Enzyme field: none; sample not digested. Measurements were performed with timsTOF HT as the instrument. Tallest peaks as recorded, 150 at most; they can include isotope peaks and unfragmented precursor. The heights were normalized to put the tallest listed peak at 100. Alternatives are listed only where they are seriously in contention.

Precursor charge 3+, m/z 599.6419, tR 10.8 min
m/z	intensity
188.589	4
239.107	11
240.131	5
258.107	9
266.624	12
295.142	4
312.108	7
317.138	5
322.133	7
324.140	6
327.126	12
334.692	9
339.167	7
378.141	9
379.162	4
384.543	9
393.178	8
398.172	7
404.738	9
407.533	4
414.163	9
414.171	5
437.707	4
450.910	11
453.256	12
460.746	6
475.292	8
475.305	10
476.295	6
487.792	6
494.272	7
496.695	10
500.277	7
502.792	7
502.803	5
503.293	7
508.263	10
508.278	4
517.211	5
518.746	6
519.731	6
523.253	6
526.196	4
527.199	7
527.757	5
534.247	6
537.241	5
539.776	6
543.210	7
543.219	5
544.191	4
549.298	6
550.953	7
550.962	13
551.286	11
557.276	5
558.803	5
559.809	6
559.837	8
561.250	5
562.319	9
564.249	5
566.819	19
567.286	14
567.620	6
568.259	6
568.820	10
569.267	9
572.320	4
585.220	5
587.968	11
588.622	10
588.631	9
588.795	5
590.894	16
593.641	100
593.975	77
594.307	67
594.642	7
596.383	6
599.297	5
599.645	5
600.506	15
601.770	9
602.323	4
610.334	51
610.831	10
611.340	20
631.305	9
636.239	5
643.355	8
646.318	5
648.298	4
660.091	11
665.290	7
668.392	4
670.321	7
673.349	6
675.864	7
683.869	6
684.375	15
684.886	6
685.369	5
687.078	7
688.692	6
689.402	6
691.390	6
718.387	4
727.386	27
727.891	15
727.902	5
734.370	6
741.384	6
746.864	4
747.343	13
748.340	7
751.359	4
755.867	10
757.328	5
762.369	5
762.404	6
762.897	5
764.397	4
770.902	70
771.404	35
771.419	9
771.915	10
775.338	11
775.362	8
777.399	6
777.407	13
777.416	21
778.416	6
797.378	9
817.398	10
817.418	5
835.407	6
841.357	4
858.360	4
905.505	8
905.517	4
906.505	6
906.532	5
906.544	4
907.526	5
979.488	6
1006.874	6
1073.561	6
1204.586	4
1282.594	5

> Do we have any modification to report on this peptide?
No.

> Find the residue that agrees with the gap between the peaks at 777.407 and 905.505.
A difference of 128.098 is observed; it matches lysine (K), residue mass 128.095.

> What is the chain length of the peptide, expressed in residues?
Its length is 16 residues.

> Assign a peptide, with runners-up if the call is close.
1. QQSSFSQVKSQSSQLK | 99%

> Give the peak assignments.
327.126	b3-NH3
414.163	b4-NH3
453.256	y8^2
475.292	y4
476.295	y4 isotope
494.272	y9-NH3^2
502.792	y9^2
503.293	y9^2 isotope
562.319	y5
566.819	y10^2
593.641	p-H2O^3
593.975	p-H2O^3 isotope
594.307	p-H2O^3 2nd isotope
594.642	p-H2O^3 3rd isotope
599.645	p^3
610.334	y11^2
610.831	y11^2 isotope
665.290	b6
673.349	y6-NH3
683.869	y12^2
718.387	y13-H2O^2
727.386	y13^2
727.891	y13^2 isotope
770.902	y14^2
771.404	y14^2 isotope
775.338	b7-H2O
777.407	y7
778.416	y7 isotope
817.398	b15-NH3^2
905.505	y8
906.505	y8 isotope

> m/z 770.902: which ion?
The signal at m/z 770.902 corresponds to y14^2, namely the last 14 residues (SSFSQVKSQSSQLK), charge 2+.

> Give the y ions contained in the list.
y4, y5, y7, y8, y9, y10, y11, y12, y13 and y14.

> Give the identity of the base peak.
Identity of m/z 593.641: p-H2O^3 - the whole peptide after loss of water.

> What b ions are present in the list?
b6.